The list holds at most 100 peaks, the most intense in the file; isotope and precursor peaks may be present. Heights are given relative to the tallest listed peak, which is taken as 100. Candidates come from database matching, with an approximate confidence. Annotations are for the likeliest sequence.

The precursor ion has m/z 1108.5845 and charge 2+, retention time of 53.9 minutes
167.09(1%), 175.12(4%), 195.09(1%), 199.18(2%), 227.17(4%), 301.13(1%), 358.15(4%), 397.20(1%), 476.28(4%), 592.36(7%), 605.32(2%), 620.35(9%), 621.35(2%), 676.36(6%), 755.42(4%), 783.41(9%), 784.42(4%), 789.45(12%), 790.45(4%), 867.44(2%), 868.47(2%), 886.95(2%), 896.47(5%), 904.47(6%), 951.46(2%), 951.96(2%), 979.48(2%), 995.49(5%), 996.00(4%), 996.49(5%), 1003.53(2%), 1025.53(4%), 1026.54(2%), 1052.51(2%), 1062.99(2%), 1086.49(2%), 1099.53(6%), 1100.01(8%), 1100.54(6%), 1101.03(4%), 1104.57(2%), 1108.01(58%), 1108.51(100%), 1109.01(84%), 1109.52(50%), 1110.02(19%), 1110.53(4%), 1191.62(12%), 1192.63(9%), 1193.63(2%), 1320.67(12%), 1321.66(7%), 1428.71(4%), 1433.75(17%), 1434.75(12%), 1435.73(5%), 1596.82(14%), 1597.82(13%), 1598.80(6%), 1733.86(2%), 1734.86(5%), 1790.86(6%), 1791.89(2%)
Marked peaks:
GH-CO internal 167.09
y(1) 175.12
GH internal 195.09
a(2) 199.18
b(2) 227.17
HY internal 301.13
GHY internal 358.15
y(4) 476.28
y(5) 605.32
b(6) 620.35
b(6) iso1 621.35
y(6) 676.36
a(7) 755.42
b(7) 783.41
b(7) iso1 784.42
y(7) 789.45
y(7) iso1 790.45
y(15)²⁺ 867.44
y(16)-H2O²⁺ 886.95
y(8) 904.47
y(17)-NH3²⁺ 951.46
y(17)-NH3²⁺ iso1 951.96
y(18)²⁺ 995.49
y(18)²⁺ iso1 996.00
y(18)²⁺ iso2 996.49
y(9) 1003.53
b(9) 1025.53
b(9) iso1 1026.54
y(10) 1104.57
y(11) 1191.62
y(11) iso1 1192.63
y(11) iso2 1193.63
y(12) 1320.67
y(12) iso1 1321.66
y(13) 1433.75
y(13) iso1 1434.75
y(14) 1596.82
y(14) iso1 1597.82
y(15) 1733.86
y(16) 1790.86
Candidate sequences:
#1 LLAQGHYLESTVDIAESTLR - firm, 99%
Formula: C97H158N26O33
Precursor error: +2.7 ppm
Matched intensity: 36%
Cleavages seen: 15 of 19
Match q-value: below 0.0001
Order not shown by the fragments: A3-Q4, S17-L19

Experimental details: For digestion, trypsin was used. Spectra were acquired by HCD fragmentation; the instrument was Q Exactive HF.